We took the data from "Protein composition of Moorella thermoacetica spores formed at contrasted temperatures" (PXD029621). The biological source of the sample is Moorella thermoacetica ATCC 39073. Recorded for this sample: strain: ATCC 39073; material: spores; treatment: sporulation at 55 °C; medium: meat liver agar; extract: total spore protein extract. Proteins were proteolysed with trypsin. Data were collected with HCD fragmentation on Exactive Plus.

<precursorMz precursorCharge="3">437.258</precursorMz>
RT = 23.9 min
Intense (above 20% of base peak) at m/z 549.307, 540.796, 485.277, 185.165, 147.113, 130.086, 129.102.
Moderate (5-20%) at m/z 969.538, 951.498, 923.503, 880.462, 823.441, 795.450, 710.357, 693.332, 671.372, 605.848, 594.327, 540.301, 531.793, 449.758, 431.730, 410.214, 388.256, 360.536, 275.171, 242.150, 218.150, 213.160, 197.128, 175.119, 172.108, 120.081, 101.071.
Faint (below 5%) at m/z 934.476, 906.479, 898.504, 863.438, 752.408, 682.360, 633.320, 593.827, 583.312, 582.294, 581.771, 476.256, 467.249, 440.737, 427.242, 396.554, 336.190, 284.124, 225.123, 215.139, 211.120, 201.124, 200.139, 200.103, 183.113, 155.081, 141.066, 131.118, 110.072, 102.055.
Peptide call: VIQAARPGEIGAK [99%]
Protein: LUD domain-containing protein (Moth_2306, Q2RG46)
Protein's organism: Moorella thermoacetica
Order not shown by the fragments: A5-R6, P7-E9
Ion assignments: a2 (185.165), y11^2+ (549.307), y1 (147.113), y1-H2O (129.102), y11-NH3^2+ (540.796), y10^2+ (485.277), y1-NH3 (130.086), y11-H2O^2+ (540.301), y3 (275.171), b2 (213.160), y4 (388.256), Q immonium (101.071), y12^2+ (605.848), y2 (218.150), y7 (671.372), y10 (969.538), y9^2+ (449.758), QA-CO internal (172.108), IQ internal (242.150), PG internal (155.081), y2-NH3 (201.124), y9 (898.504), y2-H2O (200.139), PGE internal (284.124), QAAR internal (427.242), E immonium (102.055), y7^2+ (336.190), QA internal (200.103)